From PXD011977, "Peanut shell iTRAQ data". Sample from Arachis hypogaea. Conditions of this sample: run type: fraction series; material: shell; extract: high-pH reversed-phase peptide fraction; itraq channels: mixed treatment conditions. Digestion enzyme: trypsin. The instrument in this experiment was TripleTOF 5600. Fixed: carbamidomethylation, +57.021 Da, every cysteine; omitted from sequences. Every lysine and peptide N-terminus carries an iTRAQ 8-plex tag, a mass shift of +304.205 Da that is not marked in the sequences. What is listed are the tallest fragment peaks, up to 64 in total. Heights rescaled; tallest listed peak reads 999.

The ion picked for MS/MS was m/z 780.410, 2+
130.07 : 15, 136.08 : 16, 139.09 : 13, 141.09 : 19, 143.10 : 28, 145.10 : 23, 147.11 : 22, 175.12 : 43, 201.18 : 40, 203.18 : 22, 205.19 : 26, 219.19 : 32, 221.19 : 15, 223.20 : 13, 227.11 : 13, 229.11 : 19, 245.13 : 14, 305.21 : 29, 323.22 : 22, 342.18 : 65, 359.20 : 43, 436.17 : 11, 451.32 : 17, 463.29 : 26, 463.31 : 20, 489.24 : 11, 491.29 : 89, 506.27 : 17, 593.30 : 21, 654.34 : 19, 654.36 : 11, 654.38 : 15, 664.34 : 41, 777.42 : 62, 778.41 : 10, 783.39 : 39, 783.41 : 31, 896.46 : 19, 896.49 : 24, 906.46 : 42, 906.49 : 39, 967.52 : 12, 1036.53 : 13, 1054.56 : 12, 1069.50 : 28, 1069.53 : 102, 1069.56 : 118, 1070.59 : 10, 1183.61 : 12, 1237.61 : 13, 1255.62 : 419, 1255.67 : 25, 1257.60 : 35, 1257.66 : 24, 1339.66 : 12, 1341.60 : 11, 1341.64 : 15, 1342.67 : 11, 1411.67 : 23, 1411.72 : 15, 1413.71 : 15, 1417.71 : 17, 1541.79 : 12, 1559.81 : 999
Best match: WYEIASFPSR - 99%
PTMs: only the fixed ones | Calculated mass: 1558.8087 Da | Share of listed intensity explained: 56% | Cleavages seen: 8 of 9 | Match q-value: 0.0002 | From protein: Lipocalin/cytosolic fatty-acid binding domain-containing protein (Ahy_A01g001344, A0A445EMX2) | Protein positions: 21-30
Fragment matches:
130.07 : 15 unassigned, 136.08 : 16 Y immonium, 139.09 : 13 unassigned, 141.09 : 19 unassigned, 143.10 : 28 unassigned, 145.10 : 23 unassigned, 147.11 : 22 unassigned, 175.12 : 43 y1, 201.18 : 40 unassigned, 203.18 : 22 unassigned, 205.19 : 26 unassigned, 219.19 : 32 unassigned, 221.19 : 15 unassigned, 223.20 : 13 unassigned, 227.11 : 13 unassigned, 229.11 : 19 unassigned, 245.13 : 14 y2-NH3, 305.21 : 29 unassigned, 323.22 : 22 unassigned, 342.18 : 65 y3-NH3, 359.20 : 43 y3, 436.17 : 11 unassigned, 451.32 : 17 unassigned, 463.29 : 26 unassigned, 463.31 : 20 a1, 489.24 : 11 y4-NH3, 491.29 : 89 b1, 506.27 : 17 y4, 593.30 : 21 y5, 654.34 : 19 unassigned, 654.36 : 11 b2, 654.38 : 15 unassigned, 664.34 : 41 y6, 777.42 : 62 y7, 778.41 : 10 unassigned, 783.39 : 39 b3, 783.41 : 31 unassigned, 896.46 : 19 unassigned, 896.49 : 24 b4, 906.46 : 42 y8, 906.49 : 39 unassigned, 967.52 : 12 b5, 1036.53 : 13 b6-H2O, 1054.56 : 12 b6, 1069.50 : 28 unassigned, 1069.53 : 102 y9, 1069.56 : 118 unassigned, 1070.59 : 10 unassigned, 1183.61 : 12 b7-H2O, 1237.61 : 13 unassigned, 1255.62 : 419 unassigned, 1255.67 : 25 unassigned, 1257.60 : 35 unassigned, 1257.66 : 24 unassigned, 1339.66 : 12 unassigned, 1341.60 : 11 unassigned, 1341.64 : 15 unassigned, 1342.67 : 11 unassigned, 1411.67 : 23 unassigned, 1411.72 : 15 unassigned, 1413.71 : 15 unassigned, 1417.71 : 17 unassigned, 1541.79 : 12 unassigned, 1559.81 : 999 precursor